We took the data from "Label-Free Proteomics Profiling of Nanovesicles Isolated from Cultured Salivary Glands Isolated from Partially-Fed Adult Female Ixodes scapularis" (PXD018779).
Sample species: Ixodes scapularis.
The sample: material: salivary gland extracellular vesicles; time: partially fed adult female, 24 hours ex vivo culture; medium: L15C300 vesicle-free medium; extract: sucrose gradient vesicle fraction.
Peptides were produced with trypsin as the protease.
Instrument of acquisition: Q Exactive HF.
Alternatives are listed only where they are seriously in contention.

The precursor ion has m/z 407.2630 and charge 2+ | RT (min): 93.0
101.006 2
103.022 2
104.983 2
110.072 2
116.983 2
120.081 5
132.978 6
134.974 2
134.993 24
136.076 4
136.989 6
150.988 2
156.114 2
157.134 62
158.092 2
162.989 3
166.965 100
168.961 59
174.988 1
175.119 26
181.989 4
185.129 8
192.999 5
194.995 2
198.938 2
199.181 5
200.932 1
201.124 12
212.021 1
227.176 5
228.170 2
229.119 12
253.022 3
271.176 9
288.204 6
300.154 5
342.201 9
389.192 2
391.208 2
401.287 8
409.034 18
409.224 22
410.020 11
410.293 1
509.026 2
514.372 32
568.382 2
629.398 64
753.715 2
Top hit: DLAILIR
Reliability: doubtful
Alternatives: AIDILLR [doubtful]; ALDILIR [doubtful]; ALDILLR [doubtful]
Annotated peaks, assuming the first: y1-NH3 158.092, y1 175.119, a2 201.124, b2 229.119, y2-NH3 271.176, y2 288.204, b3 300.154, y3 401.287, y4 514.372, y5-NH3 568.382